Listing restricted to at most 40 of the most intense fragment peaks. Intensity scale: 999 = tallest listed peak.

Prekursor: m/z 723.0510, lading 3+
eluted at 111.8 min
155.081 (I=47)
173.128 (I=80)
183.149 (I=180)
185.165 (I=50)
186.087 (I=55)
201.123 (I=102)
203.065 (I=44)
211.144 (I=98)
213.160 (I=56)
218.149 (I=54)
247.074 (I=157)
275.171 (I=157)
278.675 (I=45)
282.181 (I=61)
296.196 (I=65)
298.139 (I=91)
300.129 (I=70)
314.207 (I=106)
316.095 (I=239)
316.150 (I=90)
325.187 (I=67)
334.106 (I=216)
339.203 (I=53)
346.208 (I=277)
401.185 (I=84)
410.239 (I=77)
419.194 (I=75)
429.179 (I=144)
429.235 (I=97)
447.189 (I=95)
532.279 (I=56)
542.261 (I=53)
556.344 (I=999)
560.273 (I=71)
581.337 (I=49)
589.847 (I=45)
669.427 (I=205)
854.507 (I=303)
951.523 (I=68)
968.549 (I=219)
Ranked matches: {"MDSILVTGN(deam)GPLNGQIPIAGAK": "very likely"}
PTMs: deamidation on N9; Formula: C94H159N25O31S; Monoisotopic mass: 2166.1355 Da; Cleavages seen: 12 of 21; From protein: UDP-N-acetylglucosamine 1-carboxyvinyltransferase (murA, Q5LL90); Position in protein: 1-22; Protein's organism: Ruegeria pomeroyi
Peak identities: internal GP 155.08; internal PL-CO 183.15; internal LV-CO 185.17; internal GQ 186.09; y2-NH3 201.12; internal DS 203.07; internal PL 211.14; internal LV 213.16; y2 218.15; b2 247.07; y3 275.17; y6++ 278.68; internal PIA 282.18; internal SIL-H2O 296.20; internal DSI-H2O 298.14; internal NGQ 300.13; internal SIL 314.21; b3-H2O 316.10; internal DSI 316.15; internal PLN 325.19; b3 334.11; internal QIP 339.20; y4 346.21; internal PIAGA 410.24; a4 419.19; b4-H2O 429.18; internal DSIL 429.24; b4 447.19; a5 532.28; b5-H2O 542.26; y6 556.34; b5 560.27; y12-NH3++ 581.34; y12++ 589.85; y7 669.43; y9 854.51; y10-NH3 951.52; y10 968.55

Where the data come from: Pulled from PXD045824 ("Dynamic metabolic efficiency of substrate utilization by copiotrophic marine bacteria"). The study covers Alteromonas macleodii and Ruegeria pomeroyi DSS-3. Enzyme: trypsin. Recorded on Orbitrap Fusion.